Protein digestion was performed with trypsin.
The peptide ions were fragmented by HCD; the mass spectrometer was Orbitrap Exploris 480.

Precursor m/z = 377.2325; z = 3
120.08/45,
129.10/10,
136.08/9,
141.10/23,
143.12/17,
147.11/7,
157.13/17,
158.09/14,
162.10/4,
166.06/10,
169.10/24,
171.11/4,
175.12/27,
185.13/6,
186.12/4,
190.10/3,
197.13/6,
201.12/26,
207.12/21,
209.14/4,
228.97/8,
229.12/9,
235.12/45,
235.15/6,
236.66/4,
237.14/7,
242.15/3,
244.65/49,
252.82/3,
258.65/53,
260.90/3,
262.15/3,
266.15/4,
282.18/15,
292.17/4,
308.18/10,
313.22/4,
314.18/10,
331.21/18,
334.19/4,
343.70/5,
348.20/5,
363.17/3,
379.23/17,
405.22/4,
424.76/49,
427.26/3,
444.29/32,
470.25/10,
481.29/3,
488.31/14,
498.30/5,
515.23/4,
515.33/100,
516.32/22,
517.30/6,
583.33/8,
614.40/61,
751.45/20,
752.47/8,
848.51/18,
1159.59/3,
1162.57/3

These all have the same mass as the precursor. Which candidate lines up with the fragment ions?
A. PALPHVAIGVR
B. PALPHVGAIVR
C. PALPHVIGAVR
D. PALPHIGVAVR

A (PALPHVAIGVR).

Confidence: 99%
Explained peaks:
515.33 y5
614.40 y6
258.65 b5 2+
424.76 y8 2+
235.12 internal PH
444.29 y4
175.12 y1
169.10 b2
141.10 a2
207.12 internal PH-CO
751.45 y7
331.21 y3
848.51 y8
157.13 internal AL-CO
379.23 b4
143.12 internal VA-CO
282.18 b3
158.09 y1-NH3
308.18 b6 2+
314.18 y3-NH3
237.14 internal HV
185.13 internal AL
343.70 b7 2+
498.30 y5-NH3
348.20 internal LPH
171.11 internal VA
334.19 internal PHV
209.14 internal HV-CO
405.22 internal PHVA
242.15 internal AIG
427.26 y4-NH3